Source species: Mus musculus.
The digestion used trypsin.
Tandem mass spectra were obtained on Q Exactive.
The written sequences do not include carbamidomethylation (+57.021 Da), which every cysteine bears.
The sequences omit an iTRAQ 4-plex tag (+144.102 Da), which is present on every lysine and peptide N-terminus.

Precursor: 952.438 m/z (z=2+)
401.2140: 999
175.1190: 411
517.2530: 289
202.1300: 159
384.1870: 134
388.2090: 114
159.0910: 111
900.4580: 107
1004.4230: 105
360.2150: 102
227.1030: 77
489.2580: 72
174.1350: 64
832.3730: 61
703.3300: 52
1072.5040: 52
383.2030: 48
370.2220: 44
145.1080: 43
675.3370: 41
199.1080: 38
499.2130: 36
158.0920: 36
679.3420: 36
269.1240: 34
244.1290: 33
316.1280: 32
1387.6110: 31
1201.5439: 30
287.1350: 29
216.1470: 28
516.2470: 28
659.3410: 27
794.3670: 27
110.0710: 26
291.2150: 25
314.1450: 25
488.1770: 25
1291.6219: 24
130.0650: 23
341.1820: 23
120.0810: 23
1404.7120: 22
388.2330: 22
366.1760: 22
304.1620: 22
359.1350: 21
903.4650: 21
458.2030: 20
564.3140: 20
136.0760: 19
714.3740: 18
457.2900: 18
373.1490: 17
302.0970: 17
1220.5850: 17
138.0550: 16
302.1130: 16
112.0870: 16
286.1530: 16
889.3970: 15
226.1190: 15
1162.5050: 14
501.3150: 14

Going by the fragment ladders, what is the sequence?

Precursor (2+) at m/z 952.438: neutral mass 1902.861 Da.

y series read C-terminus first; origin at water plus a proton (19.018):
y1 175.1190: +156.1012 = R
y2 304.1620: +129.0430 = E
y3 401.2140: +97.0520 = P
y4 516.2470: +115.0330 = D
y6 714.3740: +198.1270 = perhaps V + V
y7 900.4580: +186.0840 = W
y9 1072.5040: +172.0460 = possibly D + G
y10 1201.5439: +129.0399 = E
y11 1387.6110: +186.0671 = W
From the end of the y ladder to the whole peptide (MH+): 516.26 = perhaps W + W, after taking off the terminal +144.10

b ladder, starting at 1.007 for a proton, read from the N-terminus:
b1 202.1300: +201.1227 = G with the terminal +144.10
b2 388.2090: +186.0790 = W
b3 517.2530: +129.0440 = E
b4 703.3300: +186.0770 = W
b5 832.3730: +129.0430 = E
b6 889.3970: +57.0240 = G
b7 1004.4230: +115.0260 = D

What the steps support is GWEWEGDW[198.1270 Da]DPER; they leave the rest open.

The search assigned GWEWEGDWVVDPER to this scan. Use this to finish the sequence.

The gap of 198.1270 is VV, calculated 198.137.
The whole peptide comes to 1902.866 Da, against 1902.861 measured.

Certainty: 0.99
Assignments:
| m/z | ion |
|---|---|
| 112.0870 | Imm-R-NH3 |
| 145.1080 | intact tag |
| 158.0920 | y(1)-NH3 |
| 159.0910 | Imm-W |
| 174.1350 | a(1) |
| 175.1190 | y(1) |
| 199.1080 | internal PE-CO |
| 202.1300 | b(1) |
| 227.1030 | internal PE |
| 286.1530 | y(2)-H2O |
| 287.1350 | y(2)-NH3 |
| 302.0970 | internal EGD |
| 302.1130 | internal DW |
| 304.1620 | y(2) |
| 316.1280 | internal WE |
| 359.1350 | internal GDW |
| 360.2150 | a(2) |
| 373.1490 | internal WEG |
| 383.2030 | y(3)-H2O |
| 384.1870 | y(3)-NH3 |
| 388.2090 | b(2) |
| 401.2140 | y(3) |
| 458.2030 | internal GDWV |
| 488.1770 | internal WEGD |
| 489.2580 | a(3) |
| 499.2130 | y(4)-NH3 |
| 516.2470 | y(4) |
| 517.2530 | b(3) |
| 675.3370 | a(4) |
| 703.3300 | b(4) |
| 714.3740 | y(6) |
| 832.3730 | b(5) |
| 889.3970 | b(6) |
| 900.4580 | y(7) |
| 1004.4230 | b(7) |
| 1072.5040 | y(9) |
| 1201.5439 | y(10) |
| 1387.6110 | y(11) |